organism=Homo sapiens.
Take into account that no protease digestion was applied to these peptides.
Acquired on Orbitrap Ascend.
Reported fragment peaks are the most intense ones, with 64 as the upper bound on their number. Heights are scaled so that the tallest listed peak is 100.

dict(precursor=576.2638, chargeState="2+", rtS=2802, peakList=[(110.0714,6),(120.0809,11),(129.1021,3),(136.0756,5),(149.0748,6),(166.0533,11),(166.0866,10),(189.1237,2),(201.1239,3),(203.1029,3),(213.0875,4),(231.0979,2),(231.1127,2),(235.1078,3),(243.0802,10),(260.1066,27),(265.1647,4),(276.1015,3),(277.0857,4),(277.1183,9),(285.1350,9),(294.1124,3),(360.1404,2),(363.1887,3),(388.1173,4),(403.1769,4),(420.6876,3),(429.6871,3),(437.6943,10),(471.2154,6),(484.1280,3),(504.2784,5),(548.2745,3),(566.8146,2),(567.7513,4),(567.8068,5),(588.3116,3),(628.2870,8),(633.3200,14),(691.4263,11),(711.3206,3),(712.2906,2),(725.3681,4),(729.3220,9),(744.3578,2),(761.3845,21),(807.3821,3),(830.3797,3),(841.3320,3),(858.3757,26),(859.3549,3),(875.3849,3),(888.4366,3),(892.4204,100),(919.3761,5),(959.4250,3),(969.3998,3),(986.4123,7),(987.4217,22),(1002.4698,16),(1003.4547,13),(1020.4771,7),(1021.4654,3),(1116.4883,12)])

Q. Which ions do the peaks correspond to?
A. b2-NH3 (243.0802), b2 (260.1066), y4 (504.2784), p-NH3^2+ (567.7513), y5 (633.3200), y6-NH3 (744.3578), y6 (761.3845), y7 (892.4204), b7 (919.3761), y8-H2O (1002.4698), y8-NH3 (1003.4547), y8 (1020.4771)

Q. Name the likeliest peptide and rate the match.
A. MQMQERDTL, probability 0.99

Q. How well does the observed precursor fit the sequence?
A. The expected m/z is 576.2628, making the error +1.7 ppm.

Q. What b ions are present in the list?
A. b2 and b7.

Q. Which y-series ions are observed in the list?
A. y4, y5, y6, y7 and y8.

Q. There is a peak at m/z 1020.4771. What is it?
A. m/z 1020.4771 is identified as y8, representing the last 8 residues (QMQERDTL), charge 1+.